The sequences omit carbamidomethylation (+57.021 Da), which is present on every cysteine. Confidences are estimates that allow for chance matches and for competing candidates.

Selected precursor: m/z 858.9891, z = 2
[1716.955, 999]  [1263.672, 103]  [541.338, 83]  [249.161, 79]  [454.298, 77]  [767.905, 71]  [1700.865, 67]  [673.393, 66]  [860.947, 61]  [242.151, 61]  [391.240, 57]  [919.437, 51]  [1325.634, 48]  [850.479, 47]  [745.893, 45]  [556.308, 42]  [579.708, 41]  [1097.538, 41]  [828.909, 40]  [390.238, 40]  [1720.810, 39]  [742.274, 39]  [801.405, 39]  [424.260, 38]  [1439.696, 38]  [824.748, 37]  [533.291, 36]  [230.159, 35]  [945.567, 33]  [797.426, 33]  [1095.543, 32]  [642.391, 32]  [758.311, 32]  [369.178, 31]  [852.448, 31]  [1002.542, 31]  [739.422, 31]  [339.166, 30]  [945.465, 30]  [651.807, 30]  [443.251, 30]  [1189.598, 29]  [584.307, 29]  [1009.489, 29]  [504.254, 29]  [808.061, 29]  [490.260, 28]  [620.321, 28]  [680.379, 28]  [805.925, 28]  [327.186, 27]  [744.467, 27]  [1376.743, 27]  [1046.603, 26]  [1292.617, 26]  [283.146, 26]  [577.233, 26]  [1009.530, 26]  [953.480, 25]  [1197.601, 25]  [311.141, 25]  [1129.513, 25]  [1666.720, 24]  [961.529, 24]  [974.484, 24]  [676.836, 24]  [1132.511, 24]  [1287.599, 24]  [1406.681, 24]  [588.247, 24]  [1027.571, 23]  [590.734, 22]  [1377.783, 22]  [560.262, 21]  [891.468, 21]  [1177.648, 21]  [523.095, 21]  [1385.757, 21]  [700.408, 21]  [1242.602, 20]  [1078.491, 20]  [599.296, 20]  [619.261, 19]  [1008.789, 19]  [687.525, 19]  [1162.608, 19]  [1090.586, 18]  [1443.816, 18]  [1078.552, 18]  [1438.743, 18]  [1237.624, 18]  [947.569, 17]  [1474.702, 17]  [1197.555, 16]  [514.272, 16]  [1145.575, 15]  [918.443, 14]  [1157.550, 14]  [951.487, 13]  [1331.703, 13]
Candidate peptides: unidentified
Precursor neutral mass: 1715.964 Da

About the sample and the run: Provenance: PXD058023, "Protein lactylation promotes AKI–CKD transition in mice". The sample under study is from Mus musculus. Conditions of this sample: material: kidney. Digestion protease: trypsin. Run on timsTOF Pro. The peak lists were processed by MaxQuant, which moves fragments of known charge to their 1+ m/z.